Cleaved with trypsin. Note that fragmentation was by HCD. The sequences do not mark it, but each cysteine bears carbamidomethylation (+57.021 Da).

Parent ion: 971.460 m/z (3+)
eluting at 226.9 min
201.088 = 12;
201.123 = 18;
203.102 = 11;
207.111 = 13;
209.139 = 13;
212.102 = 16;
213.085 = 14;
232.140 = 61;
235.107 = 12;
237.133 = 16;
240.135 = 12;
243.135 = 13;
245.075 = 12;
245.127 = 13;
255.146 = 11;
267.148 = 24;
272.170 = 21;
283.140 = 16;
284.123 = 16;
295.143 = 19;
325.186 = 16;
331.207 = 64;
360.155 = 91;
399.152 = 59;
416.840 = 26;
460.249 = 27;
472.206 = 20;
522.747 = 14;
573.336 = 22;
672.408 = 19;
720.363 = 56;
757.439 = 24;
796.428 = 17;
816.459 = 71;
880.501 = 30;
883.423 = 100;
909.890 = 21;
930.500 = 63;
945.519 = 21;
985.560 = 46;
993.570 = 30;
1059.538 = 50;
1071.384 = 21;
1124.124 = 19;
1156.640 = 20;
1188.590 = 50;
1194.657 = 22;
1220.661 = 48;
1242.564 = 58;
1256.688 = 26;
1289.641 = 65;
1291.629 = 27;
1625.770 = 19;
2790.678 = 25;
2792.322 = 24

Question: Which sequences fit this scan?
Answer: HVGPETVYPFDFAYTEENGSVLQ(+0.98)VGR
Chance of being right: 99%
Not ruled out: none in contention

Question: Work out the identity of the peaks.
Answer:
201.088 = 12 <?>;
201.123 = 18 <internal-TV>;
203.102 = 11 <?>;
207.111 = 13 <internal-AY-CO>;
209.139 = 13 <a2+>;
212.102 = 16 <?>;
213.085 = 14 <?>;
232.140 = 61 <y2+>;
235.107 = 12 <internal-AY>;
237.133 = 16 <b2+>;
240.135 = 12 <?>;
243.135 = 13 <internal-LQ(+0.98)>;
245.075 = 12 <?>;
245.127 = 13 <internal-PF>;
255.146 = 11 <?>;
267.148 = 24 <?>;
272.170 = 21 <?>;
283.140 = 16 <?>;
284.123 = 16 <internal-GPE>;
295.143 = 19 <?>;
325.186 = 16 <?>;
331.207 = 64 <y3+>;
360.155 = 91 <internal-PFD>;
399.152 = 59 <?>;
416.840 = 26 <?>;
460.249 = 27 <y4+>;
472.206 = 20 <?>;
522.747 = 14 <?>;
573.336 = 22 <y5+>;
672.408 = 19 <y6+>;
720.363 = 56 <b7+>;
757.439 = 24 <?>;
796.428 = 17 <?>;
816.459 = 71 <y8+>;
880.501 = 30 <?>;
883.423 = 100 <b8+>;
909.890 = 21 <?>;
930.500 = 63 <y9+>;
945.519 = 21 <?>;
985.560 = 46 <?>;
993.570 = 30 <?>;
1059.538 = 50 <y10+>;
1071.384 = 21 <?>;
1124.124 = 19 <?>;
1156.640 = 20 <?>;
1188.590 = 50 <y11+>;
1194.657 = 22 <?>;
1220.661 = 48 <?>;
1242.564 = 58 <b11+>;
1256.688 = 26 <?>;
1289.641 = 65 <y12+>;
1291.629 = 27 <?>;
1625.770 = 19 <?>;
2790.678 = 25 <?>;
2792.322 = 24 <?>

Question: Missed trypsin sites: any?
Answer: Zero missed sites.

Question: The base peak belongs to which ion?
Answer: mz=883.423; ion=b8+; description=the first 8 residues (HVGPETVY), charge 1+

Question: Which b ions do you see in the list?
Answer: b2, b7, b8 and b11.